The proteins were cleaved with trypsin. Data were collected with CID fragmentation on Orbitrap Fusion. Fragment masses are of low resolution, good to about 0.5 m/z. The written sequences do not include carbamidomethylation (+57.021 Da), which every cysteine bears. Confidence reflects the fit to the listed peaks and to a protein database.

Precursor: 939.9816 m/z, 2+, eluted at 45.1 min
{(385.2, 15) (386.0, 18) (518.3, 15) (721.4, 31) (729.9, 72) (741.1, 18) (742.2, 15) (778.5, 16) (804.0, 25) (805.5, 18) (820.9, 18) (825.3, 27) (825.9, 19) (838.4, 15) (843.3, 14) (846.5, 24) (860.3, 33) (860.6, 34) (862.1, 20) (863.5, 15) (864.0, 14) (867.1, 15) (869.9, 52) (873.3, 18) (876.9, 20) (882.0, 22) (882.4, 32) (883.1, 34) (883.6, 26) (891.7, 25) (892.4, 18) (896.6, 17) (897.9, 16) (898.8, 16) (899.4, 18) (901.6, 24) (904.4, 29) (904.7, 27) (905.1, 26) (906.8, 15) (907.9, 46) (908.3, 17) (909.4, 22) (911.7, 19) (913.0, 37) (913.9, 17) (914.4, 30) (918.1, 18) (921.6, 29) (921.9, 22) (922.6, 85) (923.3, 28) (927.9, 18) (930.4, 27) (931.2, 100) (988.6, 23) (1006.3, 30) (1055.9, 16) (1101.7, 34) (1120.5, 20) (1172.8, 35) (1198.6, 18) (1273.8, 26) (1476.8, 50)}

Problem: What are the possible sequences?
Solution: SFADNATALKTQLDQQK
Conf.: 0.99
Alternatives: n/a

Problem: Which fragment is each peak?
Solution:
- 385.2: y3-H2O
- 518.3: b5-NH3 or y4
- 729.9: y13++
- 860.6: y7
- 863.5: a9
- 867.1: b16++
- 896.6: y16++
- 931.2: precursor-H2O++
- 988.6: y8
- 1101.7: y9
- 1120.5: b11
- 1172.8: y10
- 1273.8: y11
- 1476.8: b14

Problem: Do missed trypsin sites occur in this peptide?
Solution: Missed cleavage count: 1; located after K10.

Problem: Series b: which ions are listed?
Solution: b11, b14 and b16.

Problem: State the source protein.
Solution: Membrane-associated protein VIPP1, chloroplastic (VIPP1, O80796), residues 167 to 183; it is shared, with other genes numbering 2.

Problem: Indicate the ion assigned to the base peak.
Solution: Ion precursor-H2O++ is the peak at m/z 931.2: the whole peptide after loss of water.